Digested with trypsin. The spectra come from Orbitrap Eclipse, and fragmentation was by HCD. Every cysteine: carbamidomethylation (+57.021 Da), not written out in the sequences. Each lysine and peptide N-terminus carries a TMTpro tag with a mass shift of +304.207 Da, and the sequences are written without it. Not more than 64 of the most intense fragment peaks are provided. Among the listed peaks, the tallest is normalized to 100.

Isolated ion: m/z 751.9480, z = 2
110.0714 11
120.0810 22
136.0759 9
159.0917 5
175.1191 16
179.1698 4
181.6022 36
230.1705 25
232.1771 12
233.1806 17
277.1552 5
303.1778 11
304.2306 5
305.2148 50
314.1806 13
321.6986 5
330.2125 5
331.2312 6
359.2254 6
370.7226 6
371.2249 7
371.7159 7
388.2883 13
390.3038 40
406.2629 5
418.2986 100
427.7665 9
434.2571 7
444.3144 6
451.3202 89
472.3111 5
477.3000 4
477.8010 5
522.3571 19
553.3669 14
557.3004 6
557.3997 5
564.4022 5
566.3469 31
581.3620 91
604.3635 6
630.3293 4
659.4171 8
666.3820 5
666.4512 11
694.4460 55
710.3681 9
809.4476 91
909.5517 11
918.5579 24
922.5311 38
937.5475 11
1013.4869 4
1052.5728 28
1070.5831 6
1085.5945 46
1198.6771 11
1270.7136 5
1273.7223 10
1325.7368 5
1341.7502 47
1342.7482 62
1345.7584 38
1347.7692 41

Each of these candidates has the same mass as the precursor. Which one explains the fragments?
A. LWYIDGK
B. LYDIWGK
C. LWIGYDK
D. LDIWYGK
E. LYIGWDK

Best fit: E

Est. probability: 0.90
Assignments: 418.2986 b1 | 581.3620 b2 | 809.4476 y4 | 451.3202 y1 | 694.4460 b3 | 305.2148 whole tag | 1085.5945 y6 | 390.3038 a1 | 922.5311 y5 | 566.3469 y2 | 1052.5728 b6 | 553.3669 a2 | 666.4512 a3 | 937.5475 b5 | 909.5517 a5 | 136.0759 imm(Y) | 159.0917 imm(W) | 277.1552 int. YI